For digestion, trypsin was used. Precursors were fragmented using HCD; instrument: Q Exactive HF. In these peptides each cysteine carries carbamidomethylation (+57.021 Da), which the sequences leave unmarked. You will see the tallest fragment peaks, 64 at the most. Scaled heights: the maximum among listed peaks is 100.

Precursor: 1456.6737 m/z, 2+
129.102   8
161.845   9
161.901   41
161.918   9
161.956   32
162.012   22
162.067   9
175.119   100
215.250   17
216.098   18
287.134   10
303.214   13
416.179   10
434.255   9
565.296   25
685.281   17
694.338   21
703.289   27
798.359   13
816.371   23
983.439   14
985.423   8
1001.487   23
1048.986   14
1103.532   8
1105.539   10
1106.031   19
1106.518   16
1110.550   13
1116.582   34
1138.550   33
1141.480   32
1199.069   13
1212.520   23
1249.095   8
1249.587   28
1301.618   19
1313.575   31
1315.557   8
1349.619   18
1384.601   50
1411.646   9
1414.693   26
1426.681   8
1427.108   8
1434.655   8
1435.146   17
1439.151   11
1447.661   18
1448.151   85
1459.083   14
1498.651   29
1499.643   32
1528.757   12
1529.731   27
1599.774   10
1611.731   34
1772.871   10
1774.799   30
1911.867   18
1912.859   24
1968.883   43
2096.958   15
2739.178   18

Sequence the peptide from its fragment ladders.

The precursor ion at m/z 1456.6737 carries charge 2+, so its neutral mass is 2911.333 Da.

y series (read from the C-terminus; start 19.018, water plus a proton):
y1 175.119: +156.101 = R
y2 303.214: +128.095 = K
y3 434.255: +131.041 = M
y4 565.296: +131.041 = M
y5 694.338: +129.042 = E
y(n) 1141.480: +447.142 = a gap of unknown composition
y(n) 1212.520: +71.040 = A
y(n) 1313.575: +101.055 = T
y(n) 1384.601: +71.026 = A
y(n) 1498.651: +114.050 = N
y(n) 1611.731: +113.080 = L/I
y(n) 1774.799: +163.068 = Y
y(n) 1911.867: +137.068 = H
y(n) 1968.883: +57.016 = G
The whole peptide (MH+) lies 943.46 above the last y ion, matching a gap of unknown composition

b ions: N-terminus first, starting mass one proton (1.007):
b2 216.098: +215.091 = possibly N + T, or Q + S
b3 287.134: +71.036 = A
b4 416.179: +129.045 = E
b(n) 703.289: +287.110 = possibly T + W
b(n) 816.371: +113.082 = L/I
b(n) 1001.487: +185.116 = possibly G + K
b(n) 1138.550: +137.063 = H
b(n) 1301.618: +163.068 = Y
b(n) 1414.693: +113.075 = L/I
b(n) 1599.774: +185.081 = possibly A + N, or G + Q

Joining the ladders at b 816.371 and y 1968.883: 128.09 = K

Combined: <215.091>AE<287.110>LKGHYLNATA<447.142>EMMKR. These steps give only the mass of each gap. Each L may be isoleucine.

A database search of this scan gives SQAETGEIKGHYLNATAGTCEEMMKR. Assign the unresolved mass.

SQ accounts for the 215.091 gap (calc. 215.091).
TGE accounts for the 287.110 gap (calc. 287.112).
GTC(+57.02)E accounts for the 447.142 gap (calc. 447.142).
Peptide mass: 2911.326 Da (calculated).

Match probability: 99%
Peak assignments:
* 175.119 = y_1+
* 303.214 = y_2+
* 434.255 = y_3+
* 565.296 = y_4+
* 694.338 = y_5+
* 1141.480 = y_9+
* 1212.520 = y_10+
* 1313.575 = y_11+
* 1384.601 = y_12+
* 1498.651 = y_13+
* 1611.731 = y_14+
* 1774.799 = y_15+
* 1911.867 = y_16+
* 1968.883 = y_17+
* 2096.958 = y_18+
* 1048.986 = y_18++
* 1105.539 = y_19++
* 1249.095 = y_22++
* 216.098 = b_2+
* 287.134 = b_3+
* 416.179 = b_4+
* 703.289 = b_7+
* 816.371 = b_8+
* 1001.487 = b_10+
* 1138.550 = b_11+
* 1301.618 = b_12+
* 1414.693 = b_13+
* 1528.757 = b_14+
* 1599.774 = b_15+
* 685.281 = b_7-H2O+
* 798.359 = b_8-H2O+
* 1110.550 = a_11+
* 1447.661 = parent-H2O++
* 1448.151 = parent-NH3++
* 1499.643 = y_13+ isotope
* 1912.859 = y_16+ isotope